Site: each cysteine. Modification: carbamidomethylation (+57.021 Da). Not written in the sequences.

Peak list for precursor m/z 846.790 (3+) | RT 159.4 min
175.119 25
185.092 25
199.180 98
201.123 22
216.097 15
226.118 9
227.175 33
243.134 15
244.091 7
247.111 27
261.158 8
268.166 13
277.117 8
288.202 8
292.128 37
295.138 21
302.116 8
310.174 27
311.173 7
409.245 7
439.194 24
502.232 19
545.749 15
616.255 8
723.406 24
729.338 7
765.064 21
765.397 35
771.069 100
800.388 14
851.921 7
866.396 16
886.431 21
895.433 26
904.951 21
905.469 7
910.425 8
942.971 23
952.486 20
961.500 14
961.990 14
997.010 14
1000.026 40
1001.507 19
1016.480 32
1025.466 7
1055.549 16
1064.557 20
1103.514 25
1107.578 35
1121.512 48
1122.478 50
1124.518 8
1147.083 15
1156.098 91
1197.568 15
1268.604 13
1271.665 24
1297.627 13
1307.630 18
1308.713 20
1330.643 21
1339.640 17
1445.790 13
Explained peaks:
  199.180 a2
  227.175 b2
  310.174 y2
  409.245 y3
  616.255 int PSQSTD
  723.406 y13^2+
  771.069 y21^3+
  851.921 b16^2+
  1000.026 y18^2+
  1055.549 y19-17^2+
  1107.578 y20^2+
  1147.083 y21-18^2+
  1156.098 y21^2+
  1445.790 y13
Suggested sequence: ILPSQSTDLHHSVGTELLSLVYK selected as M+1 - 0.90
Modifications: none
Protein match: DNA-dependent protein kinase catalytic subunit (PRKDC, P78527)
Species: Homo sapiens
Precursor neutral mass: 2537.348 Da (M+1 peak)

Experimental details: Sample organism: Homo sapiens. Sample details: material: cultured cells; medium: RPMI 1640 with 10% fetal calf serum. Fragmentation was done with HCD.